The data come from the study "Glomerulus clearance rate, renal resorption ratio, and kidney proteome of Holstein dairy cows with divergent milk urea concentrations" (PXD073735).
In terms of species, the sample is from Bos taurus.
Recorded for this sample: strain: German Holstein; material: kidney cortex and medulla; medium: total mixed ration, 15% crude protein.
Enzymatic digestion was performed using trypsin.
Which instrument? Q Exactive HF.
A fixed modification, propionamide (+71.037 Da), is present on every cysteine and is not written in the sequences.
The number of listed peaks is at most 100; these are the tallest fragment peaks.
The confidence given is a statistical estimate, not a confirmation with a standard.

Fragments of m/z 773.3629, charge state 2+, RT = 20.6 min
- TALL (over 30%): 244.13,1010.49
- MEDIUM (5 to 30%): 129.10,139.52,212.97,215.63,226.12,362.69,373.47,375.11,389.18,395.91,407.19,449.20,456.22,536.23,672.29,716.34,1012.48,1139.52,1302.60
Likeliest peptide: DKYEPAAVSEHGDK, 90%
Modifications: none; Molecular formula: C66H100N18O25; Calculated monoisotopic mass: 1544.7107 Da; Bond coverage: 5 of 13; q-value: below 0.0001; Protein match: Sodium/potassium-transporting ATPase subunit alpha-1 (ATP1A1, Q08DA1); Species: Bos taurus; Stretches of unproven order: D1-K2, P5-V8, S9-E10, H11-K14
Peak annotations: y(10)+ at 1010.49; b(2)+ at 244.13; b(3)+ at 407.19; b(2)-H2O+ at 226.12; y(1)-H2O+ at 129.10; b(4)+ at 536.23; y(12)+ at 1302.60; y(11)+ at 1139.52; y(6)+ at 672.29; y(4)+ at 456.22; b(3)-H2O+ at 389.18